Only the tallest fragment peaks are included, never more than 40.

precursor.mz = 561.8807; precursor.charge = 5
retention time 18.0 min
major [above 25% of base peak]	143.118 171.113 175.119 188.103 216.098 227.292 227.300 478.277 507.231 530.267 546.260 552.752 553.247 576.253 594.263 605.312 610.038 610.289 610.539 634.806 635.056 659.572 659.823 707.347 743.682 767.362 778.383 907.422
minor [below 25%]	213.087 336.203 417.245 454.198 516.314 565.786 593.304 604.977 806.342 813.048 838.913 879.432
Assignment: AVVVHAGEDDLGRGGNQASVENGNAGRR
Estimated probability: 0.90
Alternative assignments: none close
Mods: none; Elemental formula: C112H185N43O42; Calculated monoisotopic mass: 2804.3662 Da; Precursor error: +0.3 ppm; Bond coverage: 8 of 27; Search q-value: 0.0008; Source protein: Extracellular superoxide dismutase [Cu-Zn] (SOD3, P08294); Position in protein: 177-204; Protein's organism: Homo sapiens; Order not shown by the fragments: A1-V2, G7-D10, L11-Q17, S19-R27
Explained peaks: 143.118 [a2], 530.267 [y10(2+)], 767.362 [y23(3+)], 743.682 [y22(3+)], 171.113 [b2], 605.312 [y18(3+) iso1], 175.119 [y1], 813.048 [y24(3+)], 604.977 [y18(3+)], 336.203 [int(VVH)], 565.786 [y11(2+)]

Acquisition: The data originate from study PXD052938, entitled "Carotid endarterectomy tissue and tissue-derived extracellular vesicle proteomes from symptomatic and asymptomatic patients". The sample is from Homo sapiens. Enzyme used for proteolysis: trypsin. Run on Orbitrap Exploris 480, fragmented with HCD.